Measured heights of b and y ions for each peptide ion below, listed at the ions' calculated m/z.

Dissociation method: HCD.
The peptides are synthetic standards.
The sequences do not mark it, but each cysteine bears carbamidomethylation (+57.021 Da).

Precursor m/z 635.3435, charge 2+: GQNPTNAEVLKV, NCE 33
118.086 2 y1
186.087 100 b2
246.181 40 y2
300.130 19 b3
359.265 14 y3
397.183 1 b4
458.334 12 y4
485.782 24 y9 2+
498.231 6 b5
542.803 6 y10 2+
587.376 10 y5
658.413 12 y6
772.456 16 y7
812.353 1 b8
873.504 18 y8
911.422 2 b9
970.557 90 y9
1084.600 38 y10

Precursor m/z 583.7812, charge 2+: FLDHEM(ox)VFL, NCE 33
132.102 22 y1
261.160 4 b2
279.170 36 y2
321.648 3 b5 2+
395.165 25 b6 2+
444.700 1 b7 2+
513.246 8 b4
642.288 30 b5
789.324 100 b6
888.392 73 b7
1035.460 9 b8

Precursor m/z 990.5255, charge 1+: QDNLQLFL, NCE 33
244.093 53 b2
279.170 7 y2
358.136 89 b3
471.220 100 b4
599.278 36 b5
712.362 11 b6